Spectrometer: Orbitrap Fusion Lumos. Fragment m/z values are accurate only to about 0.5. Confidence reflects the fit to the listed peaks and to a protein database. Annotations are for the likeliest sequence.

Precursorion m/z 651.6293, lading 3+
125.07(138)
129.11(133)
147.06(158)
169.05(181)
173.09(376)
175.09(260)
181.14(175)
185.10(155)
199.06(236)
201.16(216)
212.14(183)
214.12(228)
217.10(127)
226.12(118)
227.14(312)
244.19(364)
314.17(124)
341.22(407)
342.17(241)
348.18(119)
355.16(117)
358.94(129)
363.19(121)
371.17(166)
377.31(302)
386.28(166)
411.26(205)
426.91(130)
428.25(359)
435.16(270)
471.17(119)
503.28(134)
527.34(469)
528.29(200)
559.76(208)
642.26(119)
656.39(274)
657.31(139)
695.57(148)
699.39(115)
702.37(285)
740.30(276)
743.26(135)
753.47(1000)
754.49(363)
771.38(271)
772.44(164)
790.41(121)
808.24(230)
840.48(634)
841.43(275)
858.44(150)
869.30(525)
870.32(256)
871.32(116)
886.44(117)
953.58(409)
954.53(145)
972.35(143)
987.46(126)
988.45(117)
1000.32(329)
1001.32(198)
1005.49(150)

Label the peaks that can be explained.
175.09 [y1] | 371.17 [y3] | 428.25 [y4] | 527.34 [y5] | 656.39 [y6] | 753.47 [y7] | 377.31 [y7^2] | 953.58 [y9] | 214.12 [b2] | 740.30 [b6] | 869.30 [b7] | 435.16 [b7^2] | 1000.32 [b8] | 411.26 [y4-NH3] | 642.26 [b6-H3PO4] | 771.38 [b7-H3PO4] | 386.28 [b7-H3PO4^2] | 129.11 [a1] | 840.48 [y8 or b15^2] | 657.31 [y6 13C] | 754.49 [y7 13C] | 772.44 [b7-H3PO4 13C] | 954.53 [y9 13C] | 1001.32 [b8 13C]

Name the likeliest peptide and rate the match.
{"RGS[Phospho]MNNEMLSPEVGPVR": "confident, 99%"}

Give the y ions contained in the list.
y1, y3, y4, y5, y6, y7 and y9.